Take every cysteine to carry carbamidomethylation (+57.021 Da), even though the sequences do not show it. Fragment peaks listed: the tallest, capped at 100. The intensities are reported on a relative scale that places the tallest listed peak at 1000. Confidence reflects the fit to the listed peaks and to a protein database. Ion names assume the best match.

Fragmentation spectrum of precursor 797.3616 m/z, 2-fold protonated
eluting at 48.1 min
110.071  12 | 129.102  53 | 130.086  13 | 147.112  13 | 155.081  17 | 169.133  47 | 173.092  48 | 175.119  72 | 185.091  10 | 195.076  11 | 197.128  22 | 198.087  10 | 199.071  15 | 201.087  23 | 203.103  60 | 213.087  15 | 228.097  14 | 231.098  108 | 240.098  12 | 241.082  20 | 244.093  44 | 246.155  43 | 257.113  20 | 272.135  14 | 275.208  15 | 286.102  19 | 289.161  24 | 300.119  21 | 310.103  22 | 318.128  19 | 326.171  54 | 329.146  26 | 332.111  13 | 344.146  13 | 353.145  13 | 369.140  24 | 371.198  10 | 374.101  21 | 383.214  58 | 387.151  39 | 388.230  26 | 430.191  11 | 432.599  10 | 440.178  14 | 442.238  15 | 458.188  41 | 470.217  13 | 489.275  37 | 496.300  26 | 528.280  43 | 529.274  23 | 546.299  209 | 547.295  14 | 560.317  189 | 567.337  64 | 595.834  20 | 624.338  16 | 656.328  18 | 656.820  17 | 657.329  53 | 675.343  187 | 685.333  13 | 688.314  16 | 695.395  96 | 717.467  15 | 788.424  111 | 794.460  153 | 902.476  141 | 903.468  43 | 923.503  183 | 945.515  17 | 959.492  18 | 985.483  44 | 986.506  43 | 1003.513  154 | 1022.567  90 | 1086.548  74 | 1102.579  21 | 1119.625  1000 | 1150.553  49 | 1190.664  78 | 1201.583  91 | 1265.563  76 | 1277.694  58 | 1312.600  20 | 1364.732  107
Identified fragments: y1 (175.119), y2 (289.161), y3 (388.230), y4 (489.275), y5 (546.299), y6 (675.343), y7 (788.424), y8 (902.476), y9 (1003.513), y10 (1150.553), y11 (1265.563), b2 (201.087), b3 (329.146), y2-17 (272.135), y5-17 (529.274), y6-18 (657.329), y10-64 (1086.548), y11-64 (1201.583), y12-18(2+) (688.314), a2 (173.092)
Peptide: AEQDM[+15.9949]TNLEGTVNR, near certain, 99%
Monoisotopic mass: 1592.7100 Da
Explained intensity: 30%
Bonds covered: 12 of 13
From protein: Leucine-rich repeat flightless-interacting protein 2 (MEDL_53540, A0A8S3U5X9)
Protein positions: 311-324
Neutral mass: 1592.709 Da

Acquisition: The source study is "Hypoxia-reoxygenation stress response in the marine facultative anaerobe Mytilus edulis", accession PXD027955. Organism: Mytilus edulis. Sample details: material: digestive gland mitochondria; extract: phosphoprotein enrichment; treatment: hypoxia-reoxygenation (10 min anoxia, 15 min reoxygenation). enzyme=trypsin. MS/MS acquired on Q Exactive.